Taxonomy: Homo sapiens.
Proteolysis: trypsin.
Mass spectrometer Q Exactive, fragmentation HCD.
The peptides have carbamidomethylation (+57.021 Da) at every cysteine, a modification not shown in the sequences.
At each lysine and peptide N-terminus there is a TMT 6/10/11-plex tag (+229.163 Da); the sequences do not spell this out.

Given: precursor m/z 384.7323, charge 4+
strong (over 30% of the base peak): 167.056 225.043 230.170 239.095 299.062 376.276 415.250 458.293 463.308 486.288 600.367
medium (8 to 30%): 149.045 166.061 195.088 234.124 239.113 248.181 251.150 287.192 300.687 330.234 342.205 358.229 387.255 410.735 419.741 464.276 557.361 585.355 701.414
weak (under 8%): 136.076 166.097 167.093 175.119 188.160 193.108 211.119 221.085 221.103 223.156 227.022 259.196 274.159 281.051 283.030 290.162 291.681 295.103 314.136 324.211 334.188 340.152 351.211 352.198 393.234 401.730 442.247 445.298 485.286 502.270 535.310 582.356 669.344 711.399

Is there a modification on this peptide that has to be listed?
No reportable modification.

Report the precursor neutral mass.
Taking the proton mass 1.00728 off the m/z and then multiplying by 4 gives 1534.900 Da.

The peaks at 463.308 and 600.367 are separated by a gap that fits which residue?
Between the peaks lies a gap of 137.059, matching histidine (H), for which the residue mass is 137.059.

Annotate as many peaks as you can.
211.119 -> int. HT-CO, 221.103 -> int. HT-H2O, 223.156 -> int. IH-CO, 230.170 -> tag ion, 239.113 -> int. HT, 251.150 -> int. IH, 259.196 -> a1+, 287.192 -> b1+, 291.681 -> y3-H2O++, 300.687 -> y3++, 330.234 -> a2+, 334.188 -> int. IHT-H2O, 342.205 -> y4-H2O++, 351.211 -> y4++, 352.198 -> int. IHT, 358.229 -> b2+, 376.276 -> y1+, 387.255 -> a3+, 410.735 -> y5-H2O++, 415.250 -> b3+, 419.741 -> y5++, 445.298 -> y2-H2O+, 458.293 -> a4+, 463.308 -> y2+, 486.288 -> b4+, 557.361 -> a5+, 582.356 -> y3-H2O+, 585.355 -> b5+, 600.367 -> y3+, 701.414 -> y4+

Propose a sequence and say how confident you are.
GAGAVIHTHSK, probability 99%

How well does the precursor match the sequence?
The m/z should be 384.7319 in theory, so the error is +1.0 ppm.

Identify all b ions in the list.
b1, b2, b3, b4 and b5.

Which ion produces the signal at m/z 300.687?
The peak at m/z 300.687 is the ion y3++, which here means the last 3 residues (HSK), charge 2+.

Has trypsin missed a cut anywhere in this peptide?
None.